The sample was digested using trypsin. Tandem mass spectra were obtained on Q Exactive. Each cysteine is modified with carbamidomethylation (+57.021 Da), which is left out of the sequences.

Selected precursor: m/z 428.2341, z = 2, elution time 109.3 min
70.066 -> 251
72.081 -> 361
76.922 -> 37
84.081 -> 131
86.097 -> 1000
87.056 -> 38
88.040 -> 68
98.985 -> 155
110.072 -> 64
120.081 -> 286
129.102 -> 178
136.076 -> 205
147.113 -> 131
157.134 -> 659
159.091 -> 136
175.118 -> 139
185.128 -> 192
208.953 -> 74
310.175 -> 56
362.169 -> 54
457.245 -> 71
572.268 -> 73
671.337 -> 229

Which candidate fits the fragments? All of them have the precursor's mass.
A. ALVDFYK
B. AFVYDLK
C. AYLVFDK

The answer is A. For the b and y ions, the match counts are 6 for A, 1 for B and 1 for C.

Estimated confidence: 99%
Annotated peaks:
| m/z | ion |
|---|---|
| 72.08 | imm(V) |
| 84.08 | imm(K-NH3) |
| 86.10 | imm(L/I) |
| 88.04 | imm(D) |
| 120.08 | imm(F) |
| 129.10 | y1-H2O+ |
| 136.08 | imm(Y) |
| 147.11 | y1+ |
| 157.13 | a2+ |
| 185.13 | b2+ |
| 310.18 | y2+ |
| 362.17 | internal VDF |
| 457.25 | y3+ |
| 572.27 | y4+ |
| 671.34 | y5+ |